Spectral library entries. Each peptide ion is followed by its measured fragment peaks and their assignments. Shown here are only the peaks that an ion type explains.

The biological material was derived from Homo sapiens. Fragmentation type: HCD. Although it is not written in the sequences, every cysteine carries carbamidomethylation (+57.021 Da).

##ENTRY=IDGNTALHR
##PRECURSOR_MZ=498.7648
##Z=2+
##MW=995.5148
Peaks
110.072 [6] (immonium H)
112.087 [2] (immonium R-NH3)
175.119 [26] (y1)
201.123 [26] (a2)
229.119 [28] (b2)
251.151 [3] (internal LH)
286.139 [4] (b3)
287.097 [3] (internal DGN)
295.152 [3] (y2-NH3)
312.178 [28] (y2)
375.701 [4] (y7-H2O²⁺)
376.197 [6] (y7-NH3²⁺)
384.709 [31] (y7²⁺)
400.181 [6] (b4)
425.263 [25] (y3)
433.213 [6] (y8-H2O²⁺)
442.222 [32] (y8²⁺)
489.763 [11] (parent-H2O²⁺)
490.256 [5] (parent-NH3²⁺)
496.298 [37] (y4)
597.347 [42] (y5)
711.387 [15] (y6)
751.389 [12] (y7-NH3)
768.410 [97] (y7)
865.427 [5] (y8-H2O)
866.411 [24] (y8-NH3)
883.436 [100] (y8)
Confidence: 99%

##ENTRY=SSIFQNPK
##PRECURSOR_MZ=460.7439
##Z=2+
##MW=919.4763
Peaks
120.081 [9] (immonium F)
129.102 [4] (y1-H2O)
130.086 [1] (y1-NH3)
147.076 [17] (a2)
147.112 [3] (y1)
157.060 [3] (b2-H2O)
173.128 [12] (internal SI-CO)
175.071 [13] (b2)
201.123 [2] (internal SI)
226.154 [5] (y2-H2O)
233.164 [8] (internal IF-CO)
243.108 [3] (internal QN)
244.165 [25] (y2)
261.158 [3] (internal IF)
270.144 [14] (b3-H2O)
276.133 [10] (internal FQ)
288.155 [2] (b3)
317.170 [2] (y5²⁺)
340.197 [1] (y3-H2O)
341.181 [7] (y3-NH3)
358.207 [19] (y3)
373.712 [3] (y6²⁺)
389.218 [2] (internal IFQ)
390.175 [8] (internal FQN)
451.738 [1] (parent-H2O²⁺)
468.255 [6] (y4-H2O)
469.239 [11] (y4-NH3)
486.266 [21] (y4)
503.259 [2] (internal IFQN)
616.307 [3] (y5-NH3)
633.333 [100] (y5)
746.416 [29] (y6)
815.439 [2] (y7-H2O)
833.449 [4] (y7)
Confidence: 99%

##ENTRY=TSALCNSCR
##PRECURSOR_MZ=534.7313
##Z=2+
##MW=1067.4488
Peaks
74.060 [16] (a1)
86.097 [42] (immonium L/I)
133.042 [13] (immonium C(cam))
157.133 [15] (internal AL-CO)
159.075 [3] (internal SA)
161.091 [33] (a2)
171.076 [48] (b2-H2O)
175.119 [10] (y1)
185.128 [6] (internal AL)
189.086 [26] (b2)
242.113 [59] (b3-H2O)
260.123 [28] (b3)
272.159 [3] (internal SAL)
274.120 [4] (internal LC)
335.149 [3] (y2)
348.629 [3] (y5²⁺)
405.172 [9] (y6²⁺)
422.181 [5] (y3)
525.721 [4] (parent-H2O²⁺)
679.225 [5] (y5-NH3)
696.253 [100] (y5)
792.305 [4] (y6-NH3)
809.338 [58] (y6)
880.373 [54] (y7)
Confidence: 99%

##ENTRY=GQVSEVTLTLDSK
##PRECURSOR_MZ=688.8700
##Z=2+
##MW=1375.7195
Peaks
101.072 [8] (immonium Q)
102.055 [5] (immonium E)
129.103 [20] (y1-H2O)
130.086 [9] (y1-NH3)
147.113 [11] (y1)
158.093 [5] (a2)
169.062 [30] (b2-NH3)
186.088 [100] (b2)
216.135 [2] (y2-H2O)
234.145 [21] (y2)
285.157 [10] (b3)
298.139 [8] (internal VSE-H2O)
298.176 [5] (internal TLT-H2O)
312.156 [2] (internal EVT-H2O)
316.150 [6] (internal VSE)
316.188 [4] (internal TLT)
330.167 [6] (internal EVT)
331.163 [2] (y3-H2O)
349.173 [15] (y3)
417.200 [7] (internal SEVT)
462.258 [12] (y4)
483.219 [2] (b5-H2O)
545.292 [2] (y5-H2O)
563.307 [18] (y5)
676.391 [8] (y6)
777.434 [18] (y7)
876.511 [10] (y8)
1005.541 [5] (y9)
1074.561 [2] (y10-H2O)
1092.582 [16] (y10)
1191.641 [5] (y11)
Confidence: 99%